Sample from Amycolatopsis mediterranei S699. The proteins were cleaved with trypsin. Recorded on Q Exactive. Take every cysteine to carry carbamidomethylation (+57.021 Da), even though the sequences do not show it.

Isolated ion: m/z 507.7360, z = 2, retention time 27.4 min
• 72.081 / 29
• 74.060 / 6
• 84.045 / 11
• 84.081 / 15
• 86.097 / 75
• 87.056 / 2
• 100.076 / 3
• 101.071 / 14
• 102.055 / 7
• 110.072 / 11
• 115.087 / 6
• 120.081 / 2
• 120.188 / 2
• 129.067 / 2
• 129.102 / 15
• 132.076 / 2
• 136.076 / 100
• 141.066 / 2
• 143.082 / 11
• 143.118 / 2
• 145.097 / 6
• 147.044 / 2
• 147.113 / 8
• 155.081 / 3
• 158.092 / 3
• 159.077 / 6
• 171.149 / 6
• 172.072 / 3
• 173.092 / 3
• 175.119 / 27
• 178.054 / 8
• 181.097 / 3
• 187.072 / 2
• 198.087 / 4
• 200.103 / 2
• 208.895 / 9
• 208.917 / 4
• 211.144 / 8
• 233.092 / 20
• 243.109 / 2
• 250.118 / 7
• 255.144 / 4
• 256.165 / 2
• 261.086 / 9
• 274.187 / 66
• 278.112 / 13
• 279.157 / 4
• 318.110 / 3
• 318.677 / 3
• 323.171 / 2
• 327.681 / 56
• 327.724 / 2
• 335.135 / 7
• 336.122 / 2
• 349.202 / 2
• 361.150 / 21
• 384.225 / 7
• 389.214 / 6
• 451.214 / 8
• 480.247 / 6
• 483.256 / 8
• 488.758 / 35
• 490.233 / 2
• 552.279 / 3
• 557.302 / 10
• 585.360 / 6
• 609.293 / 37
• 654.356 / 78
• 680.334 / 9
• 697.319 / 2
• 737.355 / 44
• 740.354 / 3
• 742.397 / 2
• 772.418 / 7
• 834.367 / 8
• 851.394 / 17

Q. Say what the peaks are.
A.
136.076	Imm-Y
274.187	y2
737.355	y7
609.293	y5
72.081	Imm-V
175.119	y1
851.394	y8
101.071	int. GA-28
278.112	b2
261.086	b2-17
680.334	y6
834.367	y8-17
335.135	b3
250.118	a2
389.214	y3
158.092	y1-17
318.110	b3-17
552.279	y4
172.072	int. NG
87.056	Imm-N
243.109	int. NGA
129.067	int. GA

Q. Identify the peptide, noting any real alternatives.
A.
- YNGAGYDVR, secure, 99%

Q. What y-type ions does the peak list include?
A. y1, y2, y3, y4, y5, y6, y7 and y8.

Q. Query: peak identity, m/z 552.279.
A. The peak at m/z 552.279 belongs to y4, i.e. the last 4 residues (YDVR), charge 1+.